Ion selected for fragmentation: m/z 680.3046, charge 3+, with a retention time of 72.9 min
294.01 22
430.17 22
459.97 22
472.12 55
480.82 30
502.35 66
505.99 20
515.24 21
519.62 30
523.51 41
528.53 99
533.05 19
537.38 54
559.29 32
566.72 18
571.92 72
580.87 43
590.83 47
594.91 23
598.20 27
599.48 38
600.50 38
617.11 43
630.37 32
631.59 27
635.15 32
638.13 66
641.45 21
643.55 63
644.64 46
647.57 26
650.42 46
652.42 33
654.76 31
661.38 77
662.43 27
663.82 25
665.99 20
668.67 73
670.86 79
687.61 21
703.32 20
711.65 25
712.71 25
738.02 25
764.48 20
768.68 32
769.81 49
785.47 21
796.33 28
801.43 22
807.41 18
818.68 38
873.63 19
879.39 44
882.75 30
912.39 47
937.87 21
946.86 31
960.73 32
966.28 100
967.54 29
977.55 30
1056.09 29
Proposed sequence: MGRVDEGNTLSDFDPEEK 99%
Mods: none; Calculated mass: 2037.8949 Da; Precursor mass error: -1.5 ppm; Intensity explained: 28%; Backbone bonds with an ion: 10 of 17; Organism: Eubacterium maltosivorans; Precursor neutral mass: 2037.892 Da; Residues the ladder does not order: M1-D5, E6-N8, P15-E16
What each peak is:
b8²⁺	430.17
b9²⁺	480.82
y4	502.35
b10²⁺	537.38
b5	559.29
b11²⁺	580.87
y10²⁺	590.83
y5	617.11
y6	764.48
b14²⁺	769.81
b16-H2O²⁺	873.63
y7	879.39
b16²⁺	882.75
b17-H2O²⁺	937.87
b17²⁺	946.86
y8	966.28

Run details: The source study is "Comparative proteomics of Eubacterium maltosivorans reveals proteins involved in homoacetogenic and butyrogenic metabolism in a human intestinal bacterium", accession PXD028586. The biological material was derived from Eubacterium maltosivorans. Conditions of this sample: material: cells; time: late exponential phase. Protein cleavage by trypsin. Spectra were acquired by CID fragmentation; the instrument was LTQ Orbitrap. Fragment m/z values are accurate only to about 0.5.